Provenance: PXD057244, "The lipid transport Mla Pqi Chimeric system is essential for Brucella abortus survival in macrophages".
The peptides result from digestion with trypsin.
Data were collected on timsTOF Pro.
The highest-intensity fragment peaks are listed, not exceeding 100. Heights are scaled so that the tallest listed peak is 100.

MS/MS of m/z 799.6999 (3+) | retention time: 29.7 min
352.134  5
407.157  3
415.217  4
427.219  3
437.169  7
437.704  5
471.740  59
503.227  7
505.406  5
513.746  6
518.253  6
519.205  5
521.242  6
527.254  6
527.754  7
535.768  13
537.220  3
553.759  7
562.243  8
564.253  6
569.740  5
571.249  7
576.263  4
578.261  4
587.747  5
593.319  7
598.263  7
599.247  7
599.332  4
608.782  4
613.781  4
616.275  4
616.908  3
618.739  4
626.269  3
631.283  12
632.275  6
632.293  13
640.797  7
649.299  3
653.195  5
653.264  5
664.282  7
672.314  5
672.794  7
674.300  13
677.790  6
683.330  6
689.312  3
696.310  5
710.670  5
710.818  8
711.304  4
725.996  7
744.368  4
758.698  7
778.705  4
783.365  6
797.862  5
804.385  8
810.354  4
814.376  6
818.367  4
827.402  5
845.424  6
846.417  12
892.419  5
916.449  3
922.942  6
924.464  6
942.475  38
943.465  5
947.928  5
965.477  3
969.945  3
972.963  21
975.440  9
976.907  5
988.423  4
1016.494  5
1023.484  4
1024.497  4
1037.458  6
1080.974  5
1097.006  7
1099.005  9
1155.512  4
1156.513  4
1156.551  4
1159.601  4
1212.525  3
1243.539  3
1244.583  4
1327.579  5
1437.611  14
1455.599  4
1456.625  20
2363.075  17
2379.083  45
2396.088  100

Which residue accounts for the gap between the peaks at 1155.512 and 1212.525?
The interval measures 57.013 and matches glycine (G), residue mass 57.021.

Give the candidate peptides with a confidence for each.
- GFM[Oxidation]TTIHSYTGDQPTLDTMHK - confident, 99%

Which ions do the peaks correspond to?
y3 (415.217) | y5 (631.283) | y6 (744.368) | y7 (845.424) | y8 (942.475) | y8²⁺ (471.740) | y9²⁺ (535.768) | y12²⁺ (672.314) | y17²⁺ (972.963) | y18²⁺ (1023.484) | y19²⁺ (1097.006) | b3 (352.134) | b7 (804.385) | b10 (1155.512) | b10²⁺ (578.261) | b11 (1212.525) | b12 (1327.579) | b12²⁺ (664.282) | b13 (1455.599) | y7-H2O (827.402) | y8-H2O (924.464) | y9-NH3²⁺ (527.254) | b6-H2O (649.299) | b13-H2O (1437.611) | b15-H2O²⁺ (818.367) | int. PTLD (427.219) | int. YTGD (437.169) | y9-NH3²⁺ M+1 (527.754) | b10 M+1 (1156.513)

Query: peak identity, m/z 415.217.
The identity of the m/z 415.217 peak is y3: the last 3 residues (MHK), charge 1+.

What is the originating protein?
Glyceraldehyde-3-phosphate dehydrogenase (gap, Q57BF2), residues 174 to 194.

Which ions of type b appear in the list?
b3, b7, b10, b11, b12 and b13.